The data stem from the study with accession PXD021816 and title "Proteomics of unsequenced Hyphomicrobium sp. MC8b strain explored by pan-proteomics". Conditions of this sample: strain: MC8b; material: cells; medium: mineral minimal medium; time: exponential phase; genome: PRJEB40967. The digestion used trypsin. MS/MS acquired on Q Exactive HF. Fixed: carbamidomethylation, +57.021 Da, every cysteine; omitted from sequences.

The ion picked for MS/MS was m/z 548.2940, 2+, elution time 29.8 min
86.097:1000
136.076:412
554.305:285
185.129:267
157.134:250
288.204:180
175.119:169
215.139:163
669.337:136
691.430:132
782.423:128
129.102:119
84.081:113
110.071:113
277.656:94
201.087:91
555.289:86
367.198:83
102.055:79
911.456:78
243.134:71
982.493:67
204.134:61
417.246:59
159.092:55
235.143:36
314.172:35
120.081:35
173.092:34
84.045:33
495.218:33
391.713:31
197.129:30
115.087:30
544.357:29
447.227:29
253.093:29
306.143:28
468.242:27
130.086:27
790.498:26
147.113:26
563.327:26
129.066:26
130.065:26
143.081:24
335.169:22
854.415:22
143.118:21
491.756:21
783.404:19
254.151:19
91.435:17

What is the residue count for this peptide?
9 residues in total.

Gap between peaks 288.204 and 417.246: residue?
That is a gap of 129.042, so it matches glutamate (E) (residue mass 129.043).

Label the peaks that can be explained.
y1 +R: 175.119
y2 +I: 288.204
y3 +E: 417.246
y4 +H: 554.305
y4^2: 277.656
y5 +D: 669.337
y5^2: 335.169
y6 +L: 782.423
y6^2: 391.713
y7 +E: 911.456
y8 +A: 982.493
y8^2: 491.756
b2 +LA: 185.129
b3 +E: 314.172
y7-18^2: 447.227
a2: 157.134
AE-28 internal: 173.092
AE internal: 201.087
EL-28 internal: 215.139
EL internal: 243.134
DH internal: 253.093
ELDH internal: 495.218
imm. E-18: 84.045
imm. L/I: 86.097
imm. E: 102.055
imm. H: 110.071

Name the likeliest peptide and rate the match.
LAELDHEIR
Certainty: 0.99

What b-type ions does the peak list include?
b2 and b3.

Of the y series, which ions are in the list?
y1, y2, y3, y4, y5, y6, y7 and y8.

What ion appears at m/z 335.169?
m/z 335.169 is due to y5^2, that is, the last 5 residues (DHEIR), charge 2+.

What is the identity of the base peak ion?
m/z 86.097 represents imm. L/I, namely the immonium ion of leucine or isoleucine.